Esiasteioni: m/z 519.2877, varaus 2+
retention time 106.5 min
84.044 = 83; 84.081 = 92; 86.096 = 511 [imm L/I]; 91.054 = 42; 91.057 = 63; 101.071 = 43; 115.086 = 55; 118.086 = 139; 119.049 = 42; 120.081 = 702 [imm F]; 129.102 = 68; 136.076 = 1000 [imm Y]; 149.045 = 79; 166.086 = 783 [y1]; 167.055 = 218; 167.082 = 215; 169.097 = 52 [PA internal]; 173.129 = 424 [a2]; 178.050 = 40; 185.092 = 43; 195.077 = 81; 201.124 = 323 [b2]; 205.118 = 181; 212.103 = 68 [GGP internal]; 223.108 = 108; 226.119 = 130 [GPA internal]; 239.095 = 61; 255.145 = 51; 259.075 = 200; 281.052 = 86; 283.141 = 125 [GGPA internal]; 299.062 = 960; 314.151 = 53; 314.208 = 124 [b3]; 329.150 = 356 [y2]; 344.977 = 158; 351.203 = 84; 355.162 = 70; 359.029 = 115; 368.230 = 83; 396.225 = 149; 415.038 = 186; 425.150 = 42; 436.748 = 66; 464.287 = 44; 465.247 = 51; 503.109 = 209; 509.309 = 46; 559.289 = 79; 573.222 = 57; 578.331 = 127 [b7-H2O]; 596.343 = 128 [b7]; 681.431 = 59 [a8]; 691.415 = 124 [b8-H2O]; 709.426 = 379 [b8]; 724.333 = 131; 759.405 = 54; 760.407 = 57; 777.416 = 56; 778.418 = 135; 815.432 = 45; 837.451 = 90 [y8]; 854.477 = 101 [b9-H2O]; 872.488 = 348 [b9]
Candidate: SLIGGPALYF
Conf.: 0.99
Molecular formula: C51H76N10O13
Monoisotopic mass: 1036.5593 Da
Precursor error: +1.5 ppm
Bonds covered: 5 of 9
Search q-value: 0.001
Protein's organism: Homo sapiens
Measured neutral mass: 1036.561 Da

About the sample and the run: Species sampled: Homo sapiens. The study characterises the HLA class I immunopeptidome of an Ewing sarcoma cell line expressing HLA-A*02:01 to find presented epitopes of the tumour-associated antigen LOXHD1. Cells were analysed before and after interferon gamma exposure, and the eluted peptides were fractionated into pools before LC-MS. Sample conditions: run type: fraction series; strain: SK-N-MC expressing HLA-A*02:01; material: cells; health: Ewing sarcoma; treatment: interferon gamma; dose: 100 IU/mL; time: 24 h; extract: HLA class I peptides (bb7.2 immunoprecipitation); fraction: 7. No protease step here; the peptides were measured undigested. Acquisition details: instrument Orbitrap Fusion, fragmentation HCD.